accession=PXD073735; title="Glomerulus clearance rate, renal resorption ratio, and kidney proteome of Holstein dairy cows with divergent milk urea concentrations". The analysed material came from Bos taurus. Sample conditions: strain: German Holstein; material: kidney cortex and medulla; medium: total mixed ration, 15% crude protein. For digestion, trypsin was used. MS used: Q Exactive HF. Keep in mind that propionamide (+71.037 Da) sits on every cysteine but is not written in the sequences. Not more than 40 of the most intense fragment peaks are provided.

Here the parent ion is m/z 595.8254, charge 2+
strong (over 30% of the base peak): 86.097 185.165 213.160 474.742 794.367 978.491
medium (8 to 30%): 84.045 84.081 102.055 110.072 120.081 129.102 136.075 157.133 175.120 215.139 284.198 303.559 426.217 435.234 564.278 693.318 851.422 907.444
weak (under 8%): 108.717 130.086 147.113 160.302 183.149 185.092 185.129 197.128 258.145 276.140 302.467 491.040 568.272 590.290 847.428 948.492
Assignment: IVAITEEYPR
P(correct): 0.99
Mods: none
Precursor error: +1.6 ppm
Measured neutral mass: 1189.636 Da
Ion assignments:
84.045 → immonium E-H2O
86.097 → immonium L/I
102.055 → immonium E
136.075 → immonium Y
157.133 → internal AI-CO
175.120 → y1
185.129 → internal AI
185.165 → a2
197.128 → internal IT-H2O
213.160 → b2
215.139 → internal IT
284.198 → b3
435.234 → y3
564.278 → y4
693.318 → y5
794.367 → y6
907.444 → y7
978.491 → y8